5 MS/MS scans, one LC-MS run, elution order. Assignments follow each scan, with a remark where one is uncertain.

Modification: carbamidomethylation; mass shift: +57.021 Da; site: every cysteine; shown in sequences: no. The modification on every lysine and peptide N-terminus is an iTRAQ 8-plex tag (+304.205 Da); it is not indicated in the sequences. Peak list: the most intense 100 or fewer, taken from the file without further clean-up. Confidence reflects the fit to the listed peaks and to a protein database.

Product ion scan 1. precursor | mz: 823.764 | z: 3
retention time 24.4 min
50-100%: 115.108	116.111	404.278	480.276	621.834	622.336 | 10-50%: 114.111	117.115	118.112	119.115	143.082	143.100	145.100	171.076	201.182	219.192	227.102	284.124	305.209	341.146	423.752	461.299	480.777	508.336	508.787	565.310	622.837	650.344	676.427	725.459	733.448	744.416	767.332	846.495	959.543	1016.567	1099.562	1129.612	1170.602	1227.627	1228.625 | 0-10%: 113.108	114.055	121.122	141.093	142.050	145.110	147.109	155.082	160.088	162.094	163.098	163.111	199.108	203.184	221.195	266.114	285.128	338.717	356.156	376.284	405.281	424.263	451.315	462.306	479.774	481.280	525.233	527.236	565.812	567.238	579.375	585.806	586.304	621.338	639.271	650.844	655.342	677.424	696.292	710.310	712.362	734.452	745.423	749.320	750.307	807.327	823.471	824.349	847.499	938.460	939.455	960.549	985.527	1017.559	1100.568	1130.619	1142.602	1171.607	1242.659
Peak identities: 113.11 is reporter, 114.11 is reporter, 115.11 is reporter, 116.11 is reporter, 117.12 is reporter, 118.11 is reporter, 119.12 is reporter, 121.12 is reporter, 143.08 is int GP(ox)-CO, 155.08 is int GP, 171.08 is int GP(ox), 199.11 is int P(ox)P(ox)-CO, 227.10 is int P(ox)P(ox), 284.12 is int GP(ox)P(ox), 285.13 is int GP(ox)P(ox) iso1, 305.21 is tag ion, 338.72 is y4²⁺, 341.15 is int GP(ox)P(ox)G, 356.16 is int PSGN, 376.28 is a1, 404.28 is b1, 405.28 is b1 iso1, 423.75 is y6²⁺, 451.32 is y1, 461.30 is b2, 462.31 is b2 iso1, 480.28 is y7²⁺, 480.78 is y7²⁺ iso1, 481.28 is y7²⁺ iso2, 508.34 is y2, 508.79 is y8²⁺, 565.31 is y9²⁺, 565.81 is y9²⁺ iso1, 567.24 is int P(ox)P(ox)GP(ox)P(ox)G, 579.38 is y3, 621.83 is y10²⁺, 622.34 is y10²⁺ iso1, 622.84 is y10²⁺ iso2, 650.34 is y11²⁺, 650.84 is y11²⁺ iso1, 676.43 is y4, 677.42 is y4 iso1, 733.45 is y5, 734.45 is y5 iso1, 744.42 is b5, 745.42 is b5 iso1, 846.50 is y6, 847.50 is y6 iso1, 959.54 is y7, 960.55 is y7 iso1, 985.53 is b8, 1016.57 is y8, 1099.56 is b9, 1100.57 is b9 iso1, 1129.61 is y9, 1130.62 is y9 iso1, 1142.60 is a10, 1170.60 is b10, 1171.61 is b10 iso1, 1227.63 is b11, 1228.63 is b11 iso1, 1242.66 is y10
Top candidate: VGP(ox)P(ox)GPSGNAGP(ox)P(ox)GP(ox)P(ox)GPAGK
Probability: 0.75
Lower-ranked matches: other, 0.25

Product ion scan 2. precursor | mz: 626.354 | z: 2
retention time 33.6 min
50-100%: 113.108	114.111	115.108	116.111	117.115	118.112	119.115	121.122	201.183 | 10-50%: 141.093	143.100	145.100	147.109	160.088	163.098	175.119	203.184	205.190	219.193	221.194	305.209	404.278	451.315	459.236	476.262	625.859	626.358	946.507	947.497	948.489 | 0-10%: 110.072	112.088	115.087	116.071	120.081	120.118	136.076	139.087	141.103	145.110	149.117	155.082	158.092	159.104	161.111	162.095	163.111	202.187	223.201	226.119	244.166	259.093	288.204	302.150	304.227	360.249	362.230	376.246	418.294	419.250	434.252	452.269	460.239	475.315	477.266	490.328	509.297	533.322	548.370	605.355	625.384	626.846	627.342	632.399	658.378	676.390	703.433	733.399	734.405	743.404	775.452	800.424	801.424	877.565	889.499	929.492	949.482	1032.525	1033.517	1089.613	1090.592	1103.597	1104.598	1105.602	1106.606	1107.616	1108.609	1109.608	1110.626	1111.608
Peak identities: 112.09 is imm(R-NH3), 113.11 is reporter, 114.11 is reporter, 115.11 is reporter, 116.11 is reporter, 117.12 is reporter, 118.11 is reporter, 119.12 is reporter, 120.12 is reporter, 121.12 is reporter, 158.09 is y1-NH3, 175.12 is y1, 362.23 is b1, 419.25 is b2, 459.24 is y4-NH3, 460.24 is y4-NH3 iso1, 476.26 is y4, 477.27 is y4 iso1, 490.33 is a3, 605.36 is b4, 625.86 is p²⁺, 626.36 is p²⁺ iso1, 658.38 is b5-H2O, 676.39 is b5, 733.40 is y7, 734.41 is y7 iso1, 775.45 is b6, 889.50 is y9
Top candidate: GGVSAVPGFR selected as M+1
Probability: 0.90

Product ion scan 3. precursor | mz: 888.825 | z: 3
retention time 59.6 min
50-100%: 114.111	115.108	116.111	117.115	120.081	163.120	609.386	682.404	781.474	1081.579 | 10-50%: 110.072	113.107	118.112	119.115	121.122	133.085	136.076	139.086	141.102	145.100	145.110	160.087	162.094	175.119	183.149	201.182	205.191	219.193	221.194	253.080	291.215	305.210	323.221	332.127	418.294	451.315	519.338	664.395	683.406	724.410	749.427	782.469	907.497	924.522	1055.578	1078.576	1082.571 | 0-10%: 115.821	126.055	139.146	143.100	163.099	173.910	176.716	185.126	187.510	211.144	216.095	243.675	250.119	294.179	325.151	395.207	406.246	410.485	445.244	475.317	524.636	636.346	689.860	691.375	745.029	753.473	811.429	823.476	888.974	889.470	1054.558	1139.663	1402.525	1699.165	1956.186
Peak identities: 113.11 is reporter, 114.11 is reporter, 115.11 is reporter, 116.11 is reporter, 117.12 is reporter, 118.11 is reporter, 119.12 is reporter, 121.12 is reporter, 136.08 is imm(Y), 216.10 is int TGG, 305.21 is tag ion, 332.13 is int PSM(ox), 418.29 is b1, 451.32 is y1, 519.34 is b2, 609.39 is y3, 664.40 is b3-H2O, 682.40 is b3, 683.41 is b3 iso1, 724.41 is y4, 753.47 is a4, 781.47 is b4, 823.48 is y5, 907.50 is y6-NH3, 924.52 is y6
Top candidate: ITYVPITGGTPSM(ox)VTVDGTK selected as M+3
Probability: 0.50
Lower-ranked matches: ITYVPITGGTP(ox)SMVTVDGTK selected as M+3, 0.20; ITYVP(ox)ITGGTPSMVTVDGTK selected as M+3, 0.20

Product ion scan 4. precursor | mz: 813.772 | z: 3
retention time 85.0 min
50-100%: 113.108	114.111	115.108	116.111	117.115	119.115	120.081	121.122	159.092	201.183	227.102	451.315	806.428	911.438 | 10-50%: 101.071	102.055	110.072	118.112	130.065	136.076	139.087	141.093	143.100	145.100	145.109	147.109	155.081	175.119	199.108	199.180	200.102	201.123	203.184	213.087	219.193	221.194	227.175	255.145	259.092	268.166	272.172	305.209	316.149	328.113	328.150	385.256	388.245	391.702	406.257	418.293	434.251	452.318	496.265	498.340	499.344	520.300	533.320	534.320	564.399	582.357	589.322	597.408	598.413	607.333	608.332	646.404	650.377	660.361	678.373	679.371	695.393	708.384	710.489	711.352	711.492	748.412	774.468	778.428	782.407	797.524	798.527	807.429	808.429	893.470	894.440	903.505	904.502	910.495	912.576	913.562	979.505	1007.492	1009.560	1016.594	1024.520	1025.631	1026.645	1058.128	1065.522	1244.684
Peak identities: 101.07 is imm(Q), 102.06 is imm(E), 113.11 is reporter, 114.11 is reporter, 115.11 is reporter, 116.11 is reporter, 117.12 is reporter, 118.11 is reporter, 119.12 is reporter, 121.12 is reporter, 159.09 is imm(W), 305.21 is tag ion, 418.29 is b1, 451.32 is y1, 452.32 is y1 iso1, 533.32 is b2, 534.32 is b2 iso1, 582.36 is y2, 646.40 is b3, 774.47 is b4, 893.47 is y5-NH3, 903.51 is b5, 904.50 is b5 iso1, 910.50 is y5, 1009.56 is y6, 1016.59 is b6, 1244.68 is b8
Top candidate: LDLQEINNWVQAQ(deam)MK
Probability: 0.80
Lower-ranked matches: LDLQEINNWVQ(deam)AQMK, 0.05

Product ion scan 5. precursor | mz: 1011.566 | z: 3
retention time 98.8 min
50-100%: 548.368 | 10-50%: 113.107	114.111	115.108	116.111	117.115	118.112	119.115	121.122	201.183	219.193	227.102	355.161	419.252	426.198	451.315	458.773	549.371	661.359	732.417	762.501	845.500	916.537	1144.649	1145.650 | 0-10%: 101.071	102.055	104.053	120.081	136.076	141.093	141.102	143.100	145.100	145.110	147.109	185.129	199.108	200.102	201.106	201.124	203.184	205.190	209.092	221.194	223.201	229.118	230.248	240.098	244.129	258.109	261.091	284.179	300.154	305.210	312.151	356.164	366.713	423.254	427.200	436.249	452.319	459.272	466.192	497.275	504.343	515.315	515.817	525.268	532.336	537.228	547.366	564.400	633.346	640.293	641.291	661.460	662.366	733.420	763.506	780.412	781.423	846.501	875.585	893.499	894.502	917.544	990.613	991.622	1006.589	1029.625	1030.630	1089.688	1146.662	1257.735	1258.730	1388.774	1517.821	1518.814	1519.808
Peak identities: 101.07 is imm(Q), 102.06 is imm(E), 104.05 is imm(M), 113.11 is reporter, 114.11 is reporter, 115.11 is reporter, 116.11 is reporter, 117.12 is reporter, 118.11 is reporter, 119.12 is reporter, 121.12 is reporter, 185.13 is int AL, 199.11 is int EP-CO, 200.10 is int QA, 201.12 is int LD-CO, 209.09 is int EP-H2O, 227.10 is int EP, 229.12 is int LD, 240.10 is int EQ-H2O, 258.11 is int EQ, 261.09 is int ME, 300.15 is int ALD, 305.21 is tag ion, 355.16 is int PEQ, 356.16 is int PEQ iso1, 419.25 is b1, 426.20 is int PEQA, 427.20 is int PEQA iso1, 451.32 is y1, 452.32 is y1 iso1, 504.34 is a2, 515.32 is b2-NH3, 525.27 is int PEQAV, 532.34 is b2, 548.37 is y2, 549.37 is y2 iso1, 640.29 is int PEQAVD, 641.29 is int PEQAVD iso1, 661.46 is y3, 732.42 is b4, 733.42 is b4 iso1, 762.50 is y4, 763.51 is y4 iso1, 845.50 is b5, 846.50 is b5 iso1, 875.59 is y5, 916.54 is b6, 917.54 is b6 iso1, 990.61 is y6, 991.62 is y6 iso1, 1029.63 is b7, 1030.63 is b7 iso1, 1089.69 is y7, 1144.65 is b8, 1145.65 is b8 iso1, 1146.66 is b8 iso2, 1257.74 is b9, 1258.73 is b9 iso1, 1388.77 is b10, 1517.82 is b11, 1518.81 is b11 iso1, 1519.81 is b11 iso2
Top candidate: NLEALALDLMEPEQAVDLTLPK selected as M+1
Probability: 0.99

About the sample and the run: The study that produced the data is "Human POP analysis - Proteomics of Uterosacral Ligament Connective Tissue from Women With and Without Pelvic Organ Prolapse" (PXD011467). Origin (species): Homo sapiens. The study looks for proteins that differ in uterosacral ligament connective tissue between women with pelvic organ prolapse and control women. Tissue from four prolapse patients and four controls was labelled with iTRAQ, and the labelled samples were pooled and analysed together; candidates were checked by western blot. Recorded for this sample: material: uterosacral ligament connective tissue. The digestion used trypsin. Run on Q Exactive.